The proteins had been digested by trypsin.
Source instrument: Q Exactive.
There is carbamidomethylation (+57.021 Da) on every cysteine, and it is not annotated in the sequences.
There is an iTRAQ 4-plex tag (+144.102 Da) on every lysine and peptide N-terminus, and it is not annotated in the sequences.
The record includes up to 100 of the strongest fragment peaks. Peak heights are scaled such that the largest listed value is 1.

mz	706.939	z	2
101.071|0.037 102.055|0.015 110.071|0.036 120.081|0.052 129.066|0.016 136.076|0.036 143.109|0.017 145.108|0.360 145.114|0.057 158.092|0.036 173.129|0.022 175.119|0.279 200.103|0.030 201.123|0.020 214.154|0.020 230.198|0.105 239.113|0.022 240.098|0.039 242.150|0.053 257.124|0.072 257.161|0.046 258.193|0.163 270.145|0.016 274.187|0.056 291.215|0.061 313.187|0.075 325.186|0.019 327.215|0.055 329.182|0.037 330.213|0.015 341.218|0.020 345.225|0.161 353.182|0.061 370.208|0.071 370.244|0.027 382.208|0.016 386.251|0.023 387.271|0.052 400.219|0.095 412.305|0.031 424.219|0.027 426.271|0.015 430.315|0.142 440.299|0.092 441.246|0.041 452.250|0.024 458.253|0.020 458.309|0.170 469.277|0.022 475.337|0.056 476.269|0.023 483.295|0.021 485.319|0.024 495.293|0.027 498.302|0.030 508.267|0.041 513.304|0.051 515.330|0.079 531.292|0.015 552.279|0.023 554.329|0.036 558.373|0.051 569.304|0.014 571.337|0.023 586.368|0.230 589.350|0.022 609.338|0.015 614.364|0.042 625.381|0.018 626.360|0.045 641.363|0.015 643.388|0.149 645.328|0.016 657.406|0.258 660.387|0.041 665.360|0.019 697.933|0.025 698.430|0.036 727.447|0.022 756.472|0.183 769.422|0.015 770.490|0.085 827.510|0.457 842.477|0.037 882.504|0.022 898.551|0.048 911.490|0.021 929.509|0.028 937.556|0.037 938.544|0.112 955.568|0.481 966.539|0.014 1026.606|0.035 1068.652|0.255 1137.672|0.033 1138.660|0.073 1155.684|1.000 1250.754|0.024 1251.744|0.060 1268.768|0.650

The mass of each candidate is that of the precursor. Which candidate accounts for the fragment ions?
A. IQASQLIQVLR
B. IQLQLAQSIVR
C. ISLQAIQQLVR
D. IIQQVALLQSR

C, which is ISLQAIQQLVR. The number of matched b and y ions is 8 for A, 7 for B, 18 for C and 3 for D.

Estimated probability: 99%
Ions assigned:
  101.071 imm Q
  145.108 intact tag
  158.092 y1-NH3
  173.129 internal SL-CO
  175.119 y1
  200.103 internal QA
  201.123 internal SL
  214.154 internal LQ-CO
  230.198 a1
  242.150 internal LQ
  257.124 internal QQ
  257.161 y2-NH3
  258.193 b1
  274.187 y2
  313.187 internal LQA
  327.215 b2-H2O
  329.182 internal SLQ
  341.218 internal QLV
  345.225 b2
  370.208 internal IQQ
  370.244 y3-NH3
  387.271 y3
  400.219 internal SLQA
  426.271 internal LQAI
  430.315 a3
  440.299 b3-H2O
  441.246 internal QAIQ
  458.309 b3
  469.277 internal QQLV
  483.295 internal IQQL
  498.302 y4-NH3
  515.330 y4
  558.373 a4
  586.368 b4
  626.360 y5-NH3
  643.388 y5
  657.406 b5
  697.933 precursor-H2O 2+
  698.430 precursor-NH3 2+
  756.472 y6
  770.490 b6
  827.510 y7
  898.551 b7
  938.544 y8-NH3
  955.568 y8
  1026.606 b8
  1068.652 y9
  1137.672 y10-H2O
  1138.660 y10-NH3
  1155.684 y10